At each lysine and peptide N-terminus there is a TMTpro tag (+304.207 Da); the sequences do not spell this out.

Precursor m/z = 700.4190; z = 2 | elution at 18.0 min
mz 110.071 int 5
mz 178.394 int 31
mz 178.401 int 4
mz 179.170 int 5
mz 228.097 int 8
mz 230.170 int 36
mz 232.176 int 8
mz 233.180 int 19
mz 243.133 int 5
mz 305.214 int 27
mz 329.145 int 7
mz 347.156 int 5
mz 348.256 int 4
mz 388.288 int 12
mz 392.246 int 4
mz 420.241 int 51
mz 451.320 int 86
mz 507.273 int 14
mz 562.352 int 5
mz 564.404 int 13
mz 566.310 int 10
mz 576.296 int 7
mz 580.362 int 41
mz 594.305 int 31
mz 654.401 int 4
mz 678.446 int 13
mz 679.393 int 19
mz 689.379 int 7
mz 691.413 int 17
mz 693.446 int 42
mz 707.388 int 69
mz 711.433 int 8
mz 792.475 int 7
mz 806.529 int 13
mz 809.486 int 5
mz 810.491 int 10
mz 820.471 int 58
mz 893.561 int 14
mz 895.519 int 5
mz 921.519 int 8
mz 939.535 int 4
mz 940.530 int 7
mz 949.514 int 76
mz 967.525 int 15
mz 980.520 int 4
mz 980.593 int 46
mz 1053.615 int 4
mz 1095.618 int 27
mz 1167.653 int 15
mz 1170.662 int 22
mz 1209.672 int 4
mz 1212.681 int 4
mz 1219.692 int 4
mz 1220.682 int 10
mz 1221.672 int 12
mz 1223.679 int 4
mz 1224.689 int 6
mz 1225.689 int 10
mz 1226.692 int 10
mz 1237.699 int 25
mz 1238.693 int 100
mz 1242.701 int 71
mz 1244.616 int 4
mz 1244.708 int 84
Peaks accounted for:
451.32,y1
580.36,y2
693.45,y3
806.53,y4
893.56,y5
980.59,y6
420.24,b1
507.27,b2
594.31,b3
707.39,b4
820.47,b5
949.51,b6
562.35,y2-H2O
576.30,b3-H2O
689.38,b4-H2O
392.25,a1
566.31,a3
679.39,a4
792.48,a5
921.52,a6
691.41,p-H2O++
243.13,int LE
305.21,cleaved tag
Candidate: DSSLLEK (confidence 0.99)
Modifications: only the fixed ones | Formula: C49[13C]14H108N10[15N]4O20 | Monoisotopic mass: 1398.8215 Da | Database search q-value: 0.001 | From protein: Ubiquitin-binding protein CUE5 (CUE5, Q08412) | Location: 9-15 | Species: Saccharomyces cerevisiae | Order taken from the database: none

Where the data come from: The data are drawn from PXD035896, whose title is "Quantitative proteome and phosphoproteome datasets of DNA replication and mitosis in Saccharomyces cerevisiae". Taxon: Saccharomyces cerevisiae. The sample: strain: W303; material: cells; genotype: wild type; medium: YEPD (yeast extract, peptone, glucose); method: TMT isobaric labelling. Digestion protease: trypsin. Precursor fragmentation: HCD.